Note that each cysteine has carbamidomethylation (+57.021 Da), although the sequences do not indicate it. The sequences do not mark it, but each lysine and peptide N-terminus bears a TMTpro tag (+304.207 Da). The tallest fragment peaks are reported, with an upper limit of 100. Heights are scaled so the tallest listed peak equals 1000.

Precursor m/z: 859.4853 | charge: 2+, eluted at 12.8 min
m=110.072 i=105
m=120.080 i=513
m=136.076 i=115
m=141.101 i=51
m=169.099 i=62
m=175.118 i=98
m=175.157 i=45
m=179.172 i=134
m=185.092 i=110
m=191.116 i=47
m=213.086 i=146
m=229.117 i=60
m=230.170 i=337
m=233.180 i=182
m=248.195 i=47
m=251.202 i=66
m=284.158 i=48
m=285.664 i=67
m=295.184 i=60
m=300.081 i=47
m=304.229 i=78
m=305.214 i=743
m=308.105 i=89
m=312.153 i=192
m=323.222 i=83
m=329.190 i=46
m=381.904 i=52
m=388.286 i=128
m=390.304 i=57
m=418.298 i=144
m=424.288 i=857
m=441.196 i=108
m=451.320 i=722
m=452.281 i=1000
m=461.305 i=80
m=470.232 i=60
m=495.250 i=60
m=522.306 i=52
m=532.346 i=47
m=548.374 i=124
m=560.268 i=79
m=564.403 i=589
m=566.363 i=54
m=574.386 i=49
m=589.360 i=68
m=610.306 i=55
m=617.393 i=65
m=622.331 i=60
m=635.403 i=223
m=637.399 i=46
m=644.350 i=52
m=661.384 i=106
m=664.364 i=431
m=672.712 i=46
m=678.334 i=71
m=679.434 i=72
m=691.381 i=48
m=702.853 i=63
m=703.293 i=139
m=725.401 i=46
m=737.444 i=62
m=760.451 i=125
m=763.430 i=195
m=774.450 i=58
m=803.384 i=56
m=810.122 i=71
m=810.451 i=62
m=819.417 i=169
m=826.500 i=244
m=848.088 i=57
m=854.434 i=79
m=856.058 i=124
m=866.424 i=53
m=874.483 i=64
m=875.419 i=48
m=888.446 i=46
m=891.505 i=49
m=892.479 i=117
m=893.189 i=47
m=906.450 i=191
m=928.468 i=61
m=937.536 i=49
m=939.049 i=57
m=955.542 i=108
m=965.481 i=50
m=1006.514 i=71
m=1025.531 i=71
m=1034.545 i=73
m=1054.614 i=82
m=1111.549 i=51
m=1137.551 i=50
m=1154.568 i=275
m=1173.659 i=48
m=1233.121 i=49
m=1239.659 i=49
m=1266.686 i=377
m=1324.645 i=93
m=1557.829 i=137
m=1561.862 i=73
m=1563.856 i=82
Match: FPDVEFDIK
Assignment confidence: confident, 99%
Close rivals: n/a
Matched intensity: 54%
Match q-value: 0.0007
Taxon: Homo sapiens
Cleavage: one end was not made by the enzyme
Peak labels: y_1 = 451.320 | y_2 = 564.403 | y_3 = 679.434 | y_4 = 826.500 | y_5 = 955.542 | y_6 = 1054.614 | y_8 = 1266.686 | b_1 = 452.281 | b_3 = 664.364 | b_4 = 763.430 | b_5 = 892.479 | b_7 = 1154.568 | y_5-H2O = 937.536 | a_1 = 424.288 | PD-CO internal = 185.092 | PD internal = 213.086 | VE internal = 229.117 | PDV internal = 312.153 | PDVE internal = 441.196 | PDVEFD internal = 703.293 | immonium F = 120.080 | tag ion = 305.214

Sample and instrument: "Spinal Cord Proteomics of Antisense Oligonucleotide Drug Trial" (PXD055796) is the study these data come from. Source organism: Homo sapiens. Experimental condition: run type: fraction series; material: spinal cord tissue; extract: high-pH reversed-phase peptide fraction; fraction: 86. The enzyme used for digestion was trypsin. Instrument: Orbitrap Astral; fragmentation: HCD.